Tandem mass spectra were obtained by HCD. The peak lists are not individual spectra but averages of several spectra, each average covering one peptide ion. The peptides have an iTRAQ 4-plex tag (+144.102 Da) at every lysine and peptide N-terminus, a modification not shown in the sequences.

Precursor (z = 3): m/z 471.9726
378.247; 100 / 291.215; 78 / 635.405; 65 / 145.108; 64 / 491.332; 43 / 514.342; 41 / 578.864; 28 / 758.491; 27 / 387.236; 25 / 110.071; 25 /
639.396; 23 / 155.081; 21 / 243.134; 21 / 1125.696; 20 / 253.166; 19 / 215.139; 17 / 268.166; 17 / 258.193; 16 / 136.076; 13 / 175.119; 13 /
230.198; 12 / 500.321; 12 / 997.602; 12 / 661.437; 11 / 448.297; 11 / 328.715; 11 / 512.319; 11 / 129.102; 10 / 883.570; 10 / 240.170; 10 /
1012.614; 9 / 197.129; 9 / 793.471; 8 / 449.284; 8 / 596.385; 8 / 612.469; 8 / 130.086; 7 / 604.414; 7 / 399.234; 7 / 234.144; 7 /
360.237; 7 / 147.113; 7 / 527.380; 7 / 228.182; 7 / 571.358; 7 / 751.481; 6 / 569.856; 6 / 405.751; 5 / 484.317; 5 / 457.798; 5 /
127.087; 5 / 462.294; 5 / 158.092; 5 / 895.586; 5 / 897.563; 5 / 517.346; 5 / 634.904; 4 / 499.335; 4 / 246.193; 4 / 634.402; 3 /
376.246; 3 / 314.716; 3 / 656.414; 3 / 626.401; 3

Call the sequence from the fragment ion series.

Charge 3+ and m/z 471.9726 put the neutral mass of the precursor at 1412.896 Da.

y-ion ladder, read starting at the C-terminus, from H2O plus a proton (19.018):
y1 291.215: +272.197 = K(+144.10)
y2 378.247: +87.032 = S
y3 491.332: +113.085 = L/I
y4 604.414: +113.082 = L/I
y5 661.437: +57.023 = G
y6 758.491: +97.054 = P
Last y ion to MH+: 655.41 = an unassigned stretch

Stepping through the b ions from the N-terminus, beginning from a proton (1.007):
b1 258.193: +257.186 = L/I with the terminal +144.10
b2 387.236: +129.043 = E
b3 500.321: +113.085 = L/I

Joining the ladders at b 500.321 and y 758.491: 156.10 = R

Answer: the peptide is IEIRPGIISK, with calculated mass 1412.896 Da. The ladders do not distinguish L from I.

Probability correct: 99%
Fragment assignments:
int PG-CO	127.087
tag ion	145.108
int PG	155.081
int EI-CO	215.139
a1	230.198
int EI	243.134
b1	258.193
int PGI	268.166
y1	291.215
b4(2+)	328.715
y2-H2O	360.237
y2	378.247
b2	387.236
int EIR	399.234
b6(2+)	405.751
y7-NH3(2+)	449.284
y7(2+)	457.798
b7(2+)	462.294
y3	491.332
b3	500.321
y8(2+)	514.342
y9-H2O(2+)	569.856
y9(2+)	578.864
y4	604.414
b4-NH3	639.396
y5	661.437
y6	758.491
b6-NH3	793.471
y7-NH3	897.563